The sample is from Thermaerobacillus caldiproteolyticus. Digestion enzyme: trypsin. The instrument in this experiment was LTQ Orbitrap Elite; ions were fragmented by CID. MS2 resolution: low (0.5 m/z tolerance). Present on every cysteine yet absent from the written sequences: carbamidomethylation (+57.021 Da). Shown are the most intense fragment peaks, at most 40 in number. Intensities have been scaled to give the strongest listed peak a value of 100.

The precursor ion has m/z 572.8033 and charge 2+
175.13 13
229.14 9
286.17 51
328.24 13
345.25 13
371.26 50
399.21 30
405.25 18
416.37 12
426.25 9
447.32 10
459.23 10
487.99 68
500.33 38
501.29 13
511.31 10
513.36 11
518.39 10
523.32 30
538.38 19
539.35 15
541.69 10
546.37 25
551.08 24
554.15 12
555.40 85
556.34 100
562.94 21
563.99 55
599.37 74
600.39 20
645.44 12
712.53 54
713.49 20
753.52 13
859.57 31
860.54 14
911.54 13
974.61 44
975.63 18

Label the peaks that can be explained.
599.37 = y5, 487.99 = y8++, 563.99 = parent-H2O++, 712.53 = y6, 286.17 = b3, 371.26 = y3, 974.61 = y8, 500.33 = y4, 859.57 = y7, 523.32 = y9++, 546.37 = b5, 600.39 = y5 iso1, 713.49 = y6 iso1, 405.25 = a4, 975.63 = y8 iso1, 860.54 = y7 iso1, 911.54 = b8, 501.29 = y4 iso1, 645.44 = b6, 518.39 = a5

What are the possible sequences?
{"VADFLVEHSK": 0.99}

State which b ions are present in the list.
b3, b5, b6 and b8.

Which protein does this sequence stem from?
Trigger factor (tig, A0A7V9Z441), residues 416 to 425.